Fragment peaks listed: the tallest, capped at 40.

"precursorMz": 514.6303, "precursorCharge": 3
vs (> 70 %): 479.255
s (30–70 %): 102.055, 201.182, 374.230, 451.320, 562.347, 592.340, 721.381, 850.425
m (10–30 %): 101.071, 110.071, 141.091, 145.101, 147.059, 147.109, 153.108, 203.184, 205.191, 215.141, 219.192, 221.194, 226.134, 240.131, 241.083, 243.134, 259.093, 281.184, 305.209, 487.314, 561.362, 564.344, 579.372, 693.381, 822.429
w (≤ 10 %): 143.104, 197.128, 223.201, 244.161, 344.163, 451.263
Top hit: [iTRAQ8plex]-C[Propionamide]LEELQK[iTRAQ8plex] (prob. 90%)
Modifications: an iTRAQ 8-plex tag on the N-terminus, propionamide on C1 and an iTRAQ 8-plex tag on K7
Source protein: Proteasome subunit beta (PSMB2, A0A452EY04)
Position in protein: 163-169
Protein's organism: Capra hircus
Residues whose order the peaks leave open: none
Fragment ions: 479.255 -> b1, 102.055 -> imm(E), 451.320 -> y1, 721.381 -> b3, 850.425 -> b4, 592.340 -> b2, 562.347 -> y2-NH3, 101.071 -> imm(Q), 579.372 -> y2, 305.209 -> intact tag, 561.362 -> y2-H2O, 822.429 -> a4, 243.134 -> int(LE), 259.093 -> int(EE), 564.344 -> a2, 693.381 -> a3, 241.083 -> int(EE-H2O), 451.263 -> a1

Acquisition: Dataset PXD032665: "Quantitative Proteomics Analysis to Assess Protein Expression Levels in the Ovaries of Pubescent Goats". The sample comes from Capra hircus. Sample details: strain: Anhui white goat; material: ovary; itraq mix: prepubertal and pubertal ovaries. The proteins underwent trypsin digestion. Measured on Q Exactive HF.